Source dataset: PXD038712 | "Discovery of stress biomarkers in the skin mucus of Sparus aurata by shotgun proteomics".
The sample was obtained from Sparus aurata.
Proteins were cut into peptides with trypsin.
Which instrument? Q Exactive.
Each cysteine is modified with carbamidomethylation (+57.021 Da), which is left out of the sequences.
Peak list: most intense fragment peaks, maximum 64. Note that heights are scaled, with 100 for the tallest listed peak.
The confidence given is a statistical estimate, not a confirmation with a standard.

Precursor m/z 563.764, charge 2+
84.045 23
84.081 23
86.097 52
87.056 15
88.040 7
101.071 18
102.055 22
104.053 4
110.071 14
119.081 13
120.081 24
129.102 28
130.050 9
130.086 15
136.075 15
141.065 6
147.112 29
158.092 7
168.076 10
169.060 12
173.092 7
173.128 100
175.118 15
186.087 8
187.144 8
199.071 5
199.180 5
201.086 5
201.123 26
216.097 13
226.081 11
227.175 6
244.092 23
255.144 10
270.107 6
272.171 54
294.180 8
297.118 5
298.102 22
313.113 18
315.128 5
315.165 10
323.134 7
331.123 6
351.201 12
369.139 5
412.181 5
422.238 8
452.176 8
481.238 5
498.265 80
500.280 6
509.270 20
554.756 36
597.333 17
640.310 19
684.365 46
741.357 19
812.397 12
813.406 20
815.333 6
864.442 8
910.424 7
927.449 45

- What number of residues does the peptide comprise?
  Residue count: 11.

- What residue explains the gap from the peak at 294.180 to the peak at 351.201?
  The gap comes to 57.021. The residue that fits is glycine (G), residue mass 57.021.

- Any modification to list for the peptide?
  None to report.

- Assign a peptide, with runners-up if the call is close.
  - QGEATMSAGFK (confident)

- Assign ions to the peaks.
  * 84.045 = imm. E-H2O
* 84.081 = imm. K-NH3
* 101.071 = a1
* 102.055 = imm. E
* 104.053 = imm. M
* 120.081 = imm. F
* 129.102 = y1-H2O
* 130.086 = y1-NH3
* 147.112 = y1
* 158.092 = a2
* 168.076 = b2-H2O
* 169.060 = b2-NH3
* 186.087 = b2
* 216.097 = int(SAG)
* 294.180 = y2
* 297.118 = b3-H2O
* 298.102 = b3-NH3
* 315.128 = b3
* 351.201 = y3
* 369.139 = b4-NH3
* 422.238 = y4
* 509.270 = y5
* 554.756 = precursor-H2O++
* 640.310 = y6
* 741.357 = y7
* 812.397 = y8
* 815.333 = b9-H2O
Probable co-eluting peptide: SINESVPEPR [z=2] - y1 175.118, b2 201.123, y2 272.171, b3 315.165, y4 498.265, y5 597.333, y6 684.365, y7 813.406, y8 927.449